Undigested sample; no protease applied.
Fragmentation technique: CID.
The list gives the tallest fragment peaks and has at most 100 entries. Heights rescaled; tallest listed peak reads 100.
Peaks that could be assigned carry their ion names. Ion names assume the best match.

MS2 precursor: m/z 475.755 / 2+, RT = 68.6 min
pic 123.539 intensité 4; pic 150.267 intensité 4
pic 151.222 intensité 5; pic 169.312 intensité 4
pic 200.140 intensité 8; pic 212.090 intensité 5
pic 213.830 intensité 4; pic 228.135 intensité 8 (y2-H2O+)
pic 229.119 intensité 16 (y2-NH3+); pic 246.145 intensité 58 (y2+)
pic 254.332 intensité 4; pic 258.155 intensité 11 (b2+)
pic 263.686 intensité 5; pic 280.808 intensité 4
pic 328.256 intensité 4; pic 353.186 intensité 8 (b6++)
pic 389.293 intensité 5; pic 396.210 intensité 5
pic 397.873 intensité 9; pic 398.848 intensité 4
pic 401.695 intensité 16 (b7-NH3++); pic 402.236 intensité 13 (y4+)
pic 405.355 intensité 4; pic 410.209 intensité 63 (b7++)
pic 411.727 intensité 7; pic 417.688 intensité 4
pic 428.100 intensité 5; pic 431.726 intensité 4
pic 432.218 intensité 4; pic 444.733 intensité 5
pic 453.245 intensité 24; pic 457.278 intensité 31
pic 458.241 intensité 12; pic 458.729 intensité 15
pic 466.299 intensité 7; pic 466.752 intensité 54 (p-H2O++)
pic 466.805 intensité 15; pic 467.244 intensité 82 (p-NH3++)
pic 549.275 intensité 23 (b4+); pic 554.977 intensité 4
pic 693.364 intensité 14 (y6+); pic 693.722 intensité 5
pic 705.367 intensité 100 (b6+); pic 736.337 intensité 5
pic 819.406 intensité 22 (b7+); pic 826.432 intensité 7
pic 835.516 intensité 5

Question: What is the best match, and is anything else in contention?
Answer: TRYQGVNL [90%]

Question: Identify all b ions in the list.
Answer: b2, b4, b6 and b7.